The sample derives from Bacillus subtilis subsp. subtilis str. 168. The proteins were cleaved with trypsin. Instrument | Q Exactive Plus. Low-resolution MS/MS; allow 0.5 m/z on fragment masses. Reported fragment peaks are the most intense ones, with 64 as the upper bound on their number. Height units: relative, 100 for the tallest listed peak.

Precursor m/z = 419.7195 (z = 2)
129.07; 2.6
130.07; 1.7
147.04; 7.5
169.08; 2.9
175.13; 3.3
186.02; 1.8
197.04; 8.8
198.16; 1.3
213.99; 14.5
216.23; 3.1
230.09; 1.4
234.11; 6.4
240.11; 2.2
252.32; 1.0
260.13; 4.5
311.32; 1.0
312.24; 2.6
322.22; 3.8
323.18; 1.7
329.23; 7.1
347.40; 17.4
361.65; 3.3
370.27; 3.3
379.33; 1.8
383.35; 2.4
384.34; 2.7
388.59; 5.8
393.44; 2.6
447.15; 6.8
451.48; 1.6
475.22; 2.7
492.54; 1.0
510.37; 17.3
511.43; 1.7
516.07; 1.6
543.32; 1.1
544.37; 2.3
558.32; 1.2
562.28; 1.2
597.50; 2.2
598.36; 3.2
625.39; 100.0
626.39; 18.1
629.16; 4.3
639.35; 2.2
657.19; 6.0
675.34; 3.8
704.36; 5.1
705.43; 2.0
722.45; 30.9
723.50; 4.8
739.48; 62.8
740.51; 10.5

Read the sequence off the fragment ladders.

At charge 2+, a precursor m/z of 419.7195 gives a neutral mass of 837.424 Da.

Reading from the C-terminal end, the y series starts at water plus a proton (19.018):
y1 147.04: +128.02 = K/Q
y2 260.13: +113.09 = L/I
y3 347.40: +87.27 = S
y4 510.37: +162.97 = Y
y5 625.39: +115.02 = D
y6 739.48: +114.09 = N
Intact peptide (MH+) less the final y ion: 98.95 = V

The spectrum is assigned to VNDYSLK, calculated mass 837.423 Da. The ladders do not distinguish L from I or K from Q.

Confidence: 99%
Annotated peaks: 147.04 -> y1; 260.13 -> y2; 347.40 -> y3; 510.37 -> y4; 625.39 -> y5; 739.48 -> y6; 370.27 -> y6²⁺; 213.99 -> b2; 129.07 -> y1-H2O; 722.45 -> y6-NH3; 197.04 -> b2-NH3; 312.24 -> b3-NH3; 475.22 -> b4-NH3; 675.34 -> b6-NH3; 511.43 -> y4+i; 626.39 -> y5+i; 723.50 -> y6-NH3+i; 740.51 -> y6+i